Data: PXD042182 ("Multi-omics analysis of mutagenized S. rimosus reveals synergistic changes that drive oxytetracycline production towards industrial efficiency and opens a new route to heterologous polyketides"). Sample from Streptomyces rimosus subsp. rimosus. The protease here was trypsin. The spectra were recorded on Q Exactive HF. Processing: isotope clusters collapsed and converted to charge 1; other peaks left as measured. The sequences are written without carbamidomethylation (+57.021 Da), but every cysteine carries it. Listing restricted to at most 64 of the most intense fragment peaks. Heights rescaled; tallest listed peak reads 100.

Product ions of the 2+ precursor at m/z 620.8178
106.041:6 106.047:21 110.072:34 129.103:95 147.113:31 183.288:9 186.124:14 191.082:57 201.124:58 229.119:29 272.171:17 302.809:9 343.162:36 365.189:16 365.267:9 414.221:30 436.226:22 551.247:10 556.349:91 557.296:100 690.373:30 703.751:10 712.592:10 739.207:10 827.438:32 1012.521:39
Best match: DINAHASEAGKK, probable, 90%
Elemental formula: C51H85N17O19 | Explained intensity: 51% | Bond coverage: 5 of 11 | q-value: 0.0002 | Protein match: Endopeptidase (SRIMR7_16780, A0ABY3Z0I3) | Observed mass: 1239.621 Da | Stretches of unproven order: D1-I2, A6-K11
Peaks accounted for: 147.113 -> y1+, 690.373 -> y7+, 827.438 -> y8+, 414.221 -> y8++, 1012.521 -> y10+, 229.119 -> b2+, 343.162 -> b3+, 551.247 -> b5+, 129.103 -> y1-H2O+, 201.124 -> a2+, 110.072 -> imm H